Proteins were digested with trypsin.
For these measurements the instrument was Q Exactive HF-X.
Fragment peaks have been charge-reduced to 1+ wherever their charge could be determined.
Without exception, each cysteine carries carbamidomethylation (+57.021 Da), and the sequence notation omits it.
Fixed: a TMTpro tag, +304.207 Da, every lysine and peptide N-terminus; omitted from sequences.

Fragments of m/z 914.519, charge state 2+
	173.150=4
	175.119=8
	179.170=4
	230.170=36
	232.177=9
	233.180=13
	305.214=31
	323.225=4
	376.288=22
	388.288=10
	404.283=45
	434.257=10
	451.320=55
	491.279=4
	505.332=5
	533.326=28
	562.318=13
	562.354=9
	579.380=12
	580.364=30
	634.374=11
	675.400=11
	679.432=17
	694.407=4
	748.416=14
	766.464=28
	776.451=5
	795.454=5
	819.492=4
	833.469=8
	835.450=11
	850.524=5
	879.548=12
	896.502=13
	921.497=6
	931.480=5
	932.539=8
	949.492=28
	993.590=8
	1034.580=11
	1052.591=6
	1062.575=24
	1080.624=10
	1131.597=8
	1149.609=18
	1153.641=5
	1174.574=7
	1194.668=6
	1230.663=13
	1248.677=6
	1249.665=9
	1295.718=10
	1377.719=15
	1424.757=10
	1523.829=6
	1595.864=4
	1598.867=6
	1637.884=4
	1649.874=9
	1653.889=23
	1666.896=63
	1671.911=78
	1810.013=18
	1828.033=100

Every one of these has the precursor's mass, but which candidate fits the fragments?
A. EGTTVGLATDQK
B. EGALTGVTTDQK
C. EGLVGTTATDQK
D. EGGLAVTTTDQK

Chosen: B (EGALTGVTTDQK).

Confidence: 99%
Assignments: 1828.033 is precursor | 451.320 is y_1 | 305.214 is intact tag | 1377.719 is b_11 | 562.318 is b_3 | 896.502 is y_5 | 579.380 is y_2 | 675.400 is b_4 | 1034.580 is y_7-H2O | 434.257 is b_1 | 1249.665 is b_10 | 562.354 is y_2-NH3 | 932.539 is b_7 | 833.469 is b_6 | 1052.591 is y_7 | 795.454 is y_4 | 776.451 is b_5 | 1153.641 is y_8 | 694.407 is y_3 | 491.279 is b_2